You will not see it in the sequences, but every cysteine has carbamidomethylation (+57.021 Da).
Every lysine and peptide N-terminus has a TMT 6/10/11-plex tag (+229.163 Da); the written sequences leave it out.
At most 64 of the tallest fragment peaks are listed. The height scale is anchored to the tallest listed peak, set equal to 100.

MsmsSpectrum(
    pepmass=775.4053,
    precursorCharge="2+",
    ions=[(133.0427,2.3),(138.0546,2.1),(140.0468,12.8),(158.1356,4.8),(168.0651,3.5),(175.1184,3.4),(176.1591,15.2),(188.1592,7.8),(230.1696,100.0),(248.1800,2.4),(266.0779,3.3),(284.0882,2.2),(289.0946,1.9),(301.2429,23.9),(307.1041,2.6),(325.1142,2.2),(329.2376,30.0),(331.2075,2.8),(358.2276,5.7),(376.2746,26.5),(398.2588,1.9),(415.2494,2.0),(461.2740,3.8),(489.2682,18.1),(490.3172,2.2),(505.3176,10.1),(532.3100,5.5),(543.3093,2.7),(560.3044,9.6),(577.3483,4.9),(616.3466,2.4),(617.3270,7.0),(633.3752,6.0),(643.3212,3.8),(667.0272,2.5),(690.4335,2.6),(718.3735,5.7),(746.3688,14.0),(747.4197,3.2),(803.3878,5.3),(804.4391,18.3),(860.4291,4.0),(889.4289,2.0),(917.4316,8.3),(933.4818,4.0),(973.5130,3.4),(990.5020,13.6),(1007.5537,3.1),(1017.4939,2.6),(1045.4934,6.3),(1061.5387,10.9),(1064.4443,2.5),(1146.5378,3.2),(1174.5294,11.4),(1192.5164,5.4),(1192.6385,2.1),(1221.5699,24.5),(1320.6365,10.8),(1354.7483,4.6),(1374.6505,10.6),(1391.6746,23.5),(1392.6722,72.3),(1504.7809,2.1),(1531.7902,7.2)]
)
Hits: {"VCAGEGNQEK": 0.99}
Modified residues: only the fixed ones | Formula: C58[13C]8H110N16[15N]2O22S | Calculated monoisotopic mass: 1548.7972 Da | Mass error: -0.7 ppm | Cleavages seen: 9 of 9 | Neutral mass: 1548.796 Da
What each peak is:
133.0427 immonium C(cam)
230.1696 tag ion
289.0946 int(CAG)
301.2429 a1
329.2376 b1
376.2746 y1
461.2740 a2
489.2682 b2
505.3176 y2
532.3100 a3
560.3044 b3
616.3466 y3-NH3
617.3270 b4
633.3752 y3
718.3735 a5
746.3688 b5
747.4197 y4
803.3878 b6
804.4391 y5
917.4316 b7
933.4818 y6
990.5020 y7
1017.4939 a8
1045.4934 b8
1061.5387 y8
1146.5378 a9
1174.5294 b9
1221.5699 y9

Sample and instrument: Sample organism: Nematostella vectensis. Sample details: material: decellularized mesoglea (extracellular matrix). Proteins were proteolysed with trypsin. MS/MS acquired on Q Exactive.